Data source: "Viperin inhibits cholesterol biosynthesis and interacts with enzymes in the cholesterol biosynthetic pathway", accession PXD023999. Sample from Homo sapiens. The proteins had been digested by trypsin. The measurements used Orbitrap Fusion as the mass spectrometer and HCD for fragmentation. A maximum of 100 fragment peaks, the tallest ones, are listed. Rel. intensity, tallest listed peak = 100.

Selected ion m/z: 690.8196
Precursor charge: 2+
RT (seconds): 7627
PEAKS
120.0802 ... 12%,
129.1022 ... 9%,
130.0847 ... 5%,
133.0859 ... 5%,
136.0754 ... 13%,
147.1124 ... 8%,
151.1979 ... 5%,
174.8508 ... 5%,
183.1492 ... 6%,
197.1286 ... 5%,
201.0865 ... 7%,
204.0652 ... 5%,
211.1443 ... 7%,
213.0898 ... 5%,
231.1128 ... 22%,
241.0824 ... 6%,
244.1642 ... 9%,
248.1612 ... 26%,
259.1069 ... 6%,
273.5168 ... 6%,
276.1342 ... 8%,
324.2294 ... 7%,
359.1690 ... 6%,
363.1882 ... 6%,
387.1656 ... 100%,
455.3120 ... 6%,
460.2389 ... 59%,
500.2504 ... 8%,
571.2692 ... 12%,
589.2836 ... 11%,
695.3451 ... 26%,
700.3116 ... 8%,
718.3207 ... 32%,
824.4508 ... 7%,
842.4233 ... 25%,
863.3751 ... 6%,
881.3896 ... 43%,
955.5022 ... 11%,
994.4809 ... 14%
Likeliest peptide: [-17.0265]-QFQLYEEPDTK, probability 0.99
Elemental formula: C63H89N13O22
Theoretical neutral mass: 1379.6245 Da
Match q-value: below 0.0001
Interpreted peaks: 147.11 = y1 +K, 248.16 = y2 +T, 363.19 = y3 +D, 460.24 = y4 +P, 589.28 = y5 +E, 718.32 = y6 +E, 881.39 = y7 +Y, 994.48 = y8 +L, 259.11 = b2 +[-17.0265]-QF, 387.17 = b3 +Q, 500.25 = b4 +L, 129.10 = y1-H2O, 130.08 = y1-NH3, 571.27 = y5-H2O, 700.31 = y6-H2O, 863.38 = y7-H2O, 231.11 = a2, 359.17 = a3, 276.13 = internal FQ, 120.08 = Imm-F, 136.08 = Imm-Y